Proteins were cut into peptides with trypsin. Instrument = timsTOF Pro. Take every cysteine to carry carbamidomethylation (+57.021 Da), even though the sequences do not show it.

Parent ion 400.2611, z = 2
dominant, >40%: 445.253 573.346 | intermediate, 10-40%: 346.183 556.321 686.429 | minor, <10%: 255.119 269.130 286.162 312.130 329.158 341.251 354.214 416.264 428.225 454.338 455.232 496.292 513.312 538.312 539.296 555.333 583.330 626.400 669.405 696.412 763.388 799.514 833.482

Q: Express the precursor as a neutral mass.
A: Subtract 1.00728 from the m/z and multiply the result by 2: 798.508 Da.

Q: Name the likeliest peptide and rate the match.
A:
- IIKVGNR (confidence 99%)

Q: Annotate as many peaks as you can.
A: 329.158 [y3-NH3+], 346.183 [y3+], 428.225 [y4-NH3+], 445.253 [y4+], 454.338 [b4+], 556.321 [y5-NH3+], 573.346 [y5+], 669.405 [y6-NH3+], 686.429 [y6+], 799.514 [parent+]